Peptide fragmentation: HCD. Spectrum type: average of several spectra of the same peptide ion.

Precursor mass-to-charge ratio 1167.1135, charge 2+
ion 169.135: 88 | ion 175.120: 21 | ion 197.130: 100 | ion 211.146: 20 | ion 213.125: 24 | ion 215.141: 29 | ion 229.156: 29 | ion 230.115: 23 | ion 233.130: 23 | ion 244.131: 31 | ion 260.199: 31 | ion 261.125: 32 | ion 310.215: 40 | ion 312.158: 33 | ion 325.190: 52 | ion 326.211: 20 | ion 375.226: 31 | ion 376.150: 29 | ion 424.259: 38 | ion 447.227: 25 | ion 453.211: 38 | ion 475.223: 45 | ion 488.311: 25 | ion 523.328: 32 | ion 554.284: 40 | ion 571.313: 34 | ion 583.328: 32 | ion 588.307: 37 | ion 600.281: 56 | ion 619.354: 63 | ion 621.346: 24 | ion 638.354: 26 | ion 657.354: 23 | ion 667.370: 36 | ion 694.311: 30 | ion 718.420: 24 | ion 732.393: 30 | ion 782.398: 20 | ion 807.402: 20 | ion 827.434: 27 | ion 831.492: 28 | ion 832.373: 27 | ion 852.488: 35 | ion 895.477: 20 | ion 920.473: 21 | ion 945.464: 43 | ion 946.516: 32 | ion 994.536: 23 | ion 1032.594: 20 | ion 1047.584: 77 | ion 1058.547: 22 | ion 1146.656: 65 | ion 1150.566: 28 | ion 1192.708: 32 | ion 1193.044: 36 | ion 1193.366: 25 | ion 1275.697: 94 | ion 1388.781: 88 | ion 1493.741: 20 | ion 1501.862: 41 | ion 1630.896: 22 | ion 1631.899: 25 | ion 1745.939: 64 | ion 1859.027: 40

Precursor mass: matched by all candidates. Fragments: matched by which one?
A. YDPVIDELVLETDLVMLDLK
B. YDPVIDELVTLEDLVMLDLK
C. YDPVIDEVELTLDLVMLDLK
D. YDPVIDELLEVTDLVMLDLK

Best fit: D
The counts of b and y ions that match are 18 for A, 17 for B, 15 for C and 20 for D.

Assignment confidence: 0.99
Assignments:
int PV-CO 169.135
int PV 197.130
y2 260.199
int PVI 310.215
int DPV 312.158
y3 375.226
b3 376.150
a4 447.227
b4 475.223
y4 488.311
int PVIDE 554.284
b5 588.307
y5 619.354
y11^2 638.354
int PVIDEL 667.370
y6 718.420
b7 832.373
b8 945.464
y9 1047.584
b9 1058.547
y10 1146.656
y11 1275.697
y12 1388.781
y13 1501.862
y14 1630.896
y14+i 1631.899
y15 1745.939
y16 1859.027